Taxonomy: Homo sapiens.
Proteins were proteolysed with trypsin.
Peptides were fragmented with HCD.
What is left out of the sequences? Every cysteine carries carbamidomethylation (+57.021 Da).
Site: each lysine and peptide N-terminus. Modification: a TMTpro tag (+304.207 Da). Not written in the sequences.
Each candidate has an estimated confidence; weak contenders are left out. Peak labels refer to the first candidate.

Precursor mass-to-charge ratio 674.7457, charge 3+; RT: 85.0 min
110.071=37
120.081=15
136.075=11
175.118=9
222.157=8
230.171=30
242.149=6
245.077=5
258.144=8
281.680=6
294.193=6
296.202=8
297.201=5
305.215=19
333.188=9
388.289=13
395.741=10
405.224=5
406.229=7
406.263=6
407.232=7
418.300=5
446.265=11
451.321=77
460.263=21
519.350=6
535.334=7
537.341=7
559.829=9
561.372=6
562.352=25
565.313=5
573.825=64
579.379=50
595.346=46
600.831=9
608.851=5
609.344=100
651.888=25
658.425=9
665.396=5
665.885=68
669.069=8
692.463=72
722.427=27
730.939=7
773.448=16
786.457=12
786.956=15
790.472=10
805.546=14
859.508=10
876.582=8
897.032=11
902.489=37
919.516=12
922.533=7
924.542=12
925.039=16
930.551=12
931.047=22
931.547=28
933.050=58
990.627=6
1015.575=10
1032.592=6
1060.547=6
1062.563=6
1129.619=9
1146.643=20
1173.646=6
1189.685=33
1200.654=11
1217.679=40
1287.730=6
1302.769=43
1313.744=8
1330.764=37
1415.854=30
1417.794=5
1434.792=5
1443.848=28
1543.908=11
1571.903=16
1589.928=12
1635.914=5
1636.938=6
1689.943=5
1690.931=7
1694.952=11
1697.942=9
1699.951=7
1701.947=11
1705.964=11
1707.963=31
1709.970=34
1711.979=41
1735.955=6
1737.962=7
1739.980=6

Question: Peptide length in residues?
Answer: Length: 12 residues.

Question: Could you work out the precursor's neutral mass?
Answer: The expression (m/z − 1.00728) × 3 evaluates to 2021.215 Da.

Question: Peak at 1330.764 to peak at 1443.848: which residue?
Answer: A residue mass of 113.084, that of leucine or isoleucine (L/I), matches the observed gap of 113.084.

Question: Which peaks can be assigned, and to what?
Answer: {"int(LQ)": 242.149, "int(DE)": 245.077, "y2-NH3^2": 281.680, "cleaved tag": 305.215, "b4^2": 395.741, "b1": 406.263, "y1": 451.321, "b5^2": 460.263, "b2": 519.350, "y2-H2O": 561.372, "y2-NH3": 562.352, "b7-NH3^2": 565.313, "b7^2": 573.825, "y2": 579.379, "b8-NH3^2": 600.831, "b8^2": 609.344, "b3-NH3": 658.425, "b9^2": 665.885, "precursor-NH3^3": 669.069, "y3": 692.463, "b10^2": 722.427, "b4-NH3": 773.448, "b11^2": 786.457, "b11^2+i": 786.956, "b4": 790.472, "y4": 805.546, "y5": 876.582, "b5-NH3": 902.489, "b5": 919.516, "y6": 990.627, "b6-NH3": 1015.575, "b6": 1032.592, "b7-NH3": 1129.619, "b7": 1146.643, "a8": 1189.685, "b8-NH3": 1200.654, "b8": 1217.679, "a9": 1302.769, "b9-NH3": 1313.744, "b9": 1330.764, "a10": 1415.854, "b10": 1443.848, "a11": 1543.908, "b11": 1571.903}

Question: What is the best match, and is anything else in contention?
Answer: TLRDEINAILQK
Probability correct: 99%
Runners-up: none found